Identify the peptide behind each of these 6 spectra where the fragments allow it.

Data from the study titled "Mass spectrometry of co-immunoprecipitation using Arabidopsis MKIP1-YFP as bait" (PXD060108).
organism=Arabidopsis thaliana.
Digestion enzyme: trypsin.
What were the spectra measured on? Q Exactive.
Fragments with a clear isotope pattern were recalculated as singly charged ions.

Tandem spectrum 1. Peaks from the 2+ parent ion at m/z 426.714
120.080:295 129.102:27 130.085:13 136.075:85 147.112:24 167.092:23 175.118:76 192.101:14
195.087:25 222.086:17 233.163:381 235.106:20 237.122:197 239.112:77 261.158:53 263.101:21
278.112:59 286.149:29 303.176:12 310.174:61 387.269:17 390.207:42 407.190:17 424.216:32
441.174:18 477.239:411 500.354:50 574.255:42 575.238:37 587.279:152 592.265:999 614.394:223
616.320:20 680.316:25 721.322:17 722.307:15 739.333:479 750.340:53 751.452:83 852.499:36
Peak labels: {"175.12": "y1", "303.18": "y2", "390.21": "y3", "477.24": "y4", "592.27": "y5", "739.33": "y6", "261.16": "b2", "286.15": "y2-NH3", "574.26": "y5-H2O", "575.24": "y5-NH3", "721.32": "y6-H2O", "722.31": "y6-NH3", "233.16": "a2", "235.11": "int. FD-CO", "263.10": "int. FD", "120.08": "imm. F"}
Matches:
1) LFDSSQR [0.99]
Mods: none
Precursor neutral mass: 851.413 Da

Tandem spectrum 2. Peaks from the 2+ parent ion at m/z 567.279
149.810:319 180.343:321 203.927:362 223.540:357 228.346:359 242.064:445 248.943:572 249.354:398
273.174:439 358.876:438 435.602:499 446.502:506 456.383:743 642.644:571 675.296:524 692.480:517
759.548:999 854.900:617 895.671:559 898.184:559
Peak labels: no assignments
Matches: unidentified
Precursor neutral mass: 1132.543 Da

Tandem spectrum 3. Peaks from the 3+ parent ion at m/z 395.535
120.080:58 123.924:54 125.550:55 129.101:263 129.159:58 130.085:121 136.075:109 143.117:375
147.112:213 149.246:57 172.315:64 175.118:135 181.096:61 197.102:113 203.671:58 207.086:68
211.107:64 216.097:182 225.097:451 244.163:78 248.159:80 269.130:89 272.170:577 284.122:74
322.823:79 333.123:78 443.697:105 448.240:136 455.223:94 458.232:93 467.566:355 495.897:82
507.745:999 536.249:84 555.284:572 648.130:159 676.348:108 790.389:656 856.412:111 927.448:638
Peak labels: {"147.11": "y1", "248.16": "y2", "448.24": "y4", "676.35": "y6", "790.39": "y7", "927.45": "y8", "507.75": "y9++", "129.10": "y1-H2O", "130.09": "y1-NH3", "455.22": "y8-H2O++", "143.12": "a2", "197.10": "int. SH-CO", "207.09": "int. SH-H2O", "225.10": "int. SH"}
Matches:
1) AVSHNLDEATK [0.98]
Mods: none
Precursor neutral mass: 1183.583 Da

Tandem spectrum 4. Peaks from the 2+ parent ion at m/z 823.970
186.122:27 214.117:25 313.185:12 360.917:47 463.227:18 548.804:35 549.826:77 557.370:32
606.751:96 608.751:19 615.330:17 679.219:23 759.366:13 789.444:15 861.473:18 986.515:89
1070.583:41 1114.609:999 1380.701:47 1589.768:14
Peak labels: no assignments
Matches: no peptide assigned
Precursor neutral mass: 1645.925 Da

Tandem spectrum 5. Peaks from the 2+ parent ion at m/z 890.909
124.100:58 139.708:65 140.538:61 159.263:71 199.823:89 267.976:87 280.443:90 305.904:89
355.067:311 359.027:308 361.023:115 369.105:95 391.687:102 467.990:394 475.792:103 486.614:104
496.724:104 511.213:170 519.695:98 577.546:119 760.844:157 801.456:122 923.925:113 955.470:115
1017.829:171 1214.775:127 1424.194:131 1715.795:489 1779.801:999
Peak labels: no assignments
Matches: unidentified
Precursor neutral mass: 1779.803 Da

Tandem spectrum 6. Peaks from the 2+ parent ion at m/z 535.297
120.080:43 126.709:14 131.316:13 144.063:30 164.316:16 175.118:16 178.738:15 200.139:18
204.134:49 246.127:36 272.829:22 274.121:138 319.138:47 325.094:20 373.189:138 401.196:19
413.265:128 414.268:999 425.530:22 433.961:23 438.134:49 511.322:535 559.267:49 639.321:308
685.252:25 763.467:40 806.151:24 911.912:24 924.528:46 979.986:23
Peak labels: no assignments
Matches: unknown
Precursor neutral mass: 1068.579 Da